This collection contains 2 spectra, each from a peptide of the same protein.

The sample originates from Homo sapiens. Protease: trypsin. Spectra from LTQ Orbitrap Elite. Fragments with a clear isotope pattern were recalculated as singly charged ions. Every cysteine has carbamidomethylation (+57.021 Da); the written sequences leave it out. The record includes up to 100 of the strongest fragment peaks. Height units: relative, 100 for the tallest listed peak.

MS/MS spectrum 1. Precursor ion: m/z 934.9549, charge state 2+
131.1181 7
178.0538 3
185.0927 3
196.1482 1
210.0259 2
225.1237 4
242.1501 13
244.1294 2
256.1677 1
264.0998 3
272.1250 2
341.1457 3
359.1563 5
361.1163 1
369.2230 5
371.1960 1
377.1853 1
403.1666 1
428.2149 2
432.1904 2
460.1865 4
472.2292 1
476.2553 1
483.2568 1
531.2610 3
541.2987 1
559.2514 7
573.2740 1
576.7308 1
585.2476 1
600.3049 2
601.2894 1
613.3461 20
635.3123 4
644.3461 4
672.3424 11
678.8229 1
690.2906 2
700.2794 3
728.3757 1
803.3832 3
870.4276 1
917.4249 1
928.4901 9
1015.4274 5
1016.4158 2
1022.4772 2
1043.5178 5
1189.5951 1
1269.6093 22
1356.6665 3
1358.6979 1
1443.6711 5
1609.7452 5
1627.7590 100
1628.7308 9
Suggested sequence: LQPSSSPEN[+0.9840]SLDPFPPR (0.99)
Peaks accounted for: y3+ = 369.2230; y5+ = 613.3461; y6+ = 728.3757; y8+ = 928.4901; y9+ = 1043.5178; y11+ = 1269.6093; y11++ = 635.3123; y12+ = 1356.6665; y12++ = 678.8229; y13+ = 1443.6711; y15+ = 1627.7590; b2+ = 242.1501; b6+ = 600.3049; y15-H2O+ = 1609.7452; b2-NH3+ = 225.1237; internal PS = 185.0927; internal PSS = 272.1250; internal PSSS = 359.1563; internal PSSSPE = 585.2476

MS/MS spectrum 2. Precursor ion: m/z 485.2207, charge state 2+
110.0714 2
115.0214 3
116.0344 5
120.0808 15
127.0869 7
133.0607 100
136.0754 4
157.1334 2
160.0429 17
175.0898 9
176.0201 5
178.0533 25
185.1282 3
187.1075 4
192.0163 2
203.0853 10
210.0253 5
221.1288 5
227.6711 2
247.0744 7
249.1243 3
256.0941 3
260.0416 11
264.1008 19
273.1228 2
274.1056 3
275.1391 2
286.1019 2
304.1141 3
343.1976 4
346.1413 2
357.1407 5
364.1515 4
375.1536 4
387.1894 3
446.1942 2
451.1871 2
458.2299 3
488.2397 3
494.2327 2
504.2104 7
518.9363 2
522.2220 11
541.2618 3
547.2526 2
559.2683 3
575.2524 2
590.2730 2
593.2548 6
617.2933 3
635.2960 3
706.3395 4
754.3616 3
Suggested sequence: FTDSAIAMN (0.99)
Peaks accounted for: y1+ = 133.0607; y2+ = 264.1008; b2+ = 249.1243; b3+ = 364.1515; b4+ = 451.1871; b5+ = 522.2220; b6+ = 635.2960; b7+ = 706.3395; y1-NH3+ = 116.0344; y2-NH3+ = 247.0744; b3-H2O+ = 346.1413; b5-H2O+ = 504.2104; b6-H2O+ = 617.2933; a2+ = 221.1288; internal AI-CO = 157.1334; internal AM-CO = 175.0898; internal AI = 185.1282; internal AM = 203.0853; internal DSA-H2O = 256.0941; internal DSA = 274.1056; internal TDS-H2O = 286.1019; internal TDS = 304.1141; internal SAIA = 343.1976; internal TDSA = 375.1536; internal DSAI = 387.1894; F immonium = 120.0808

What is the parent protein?
Ataxin-2-like protein (ATXN2L, Q8WWM7).

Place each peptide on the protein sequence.
FTDSAIAMN (208-216), LQPSSSPENSLDPFPPR (554-570).

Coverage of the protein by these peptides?
26 of 1075 residues; coverage 2%.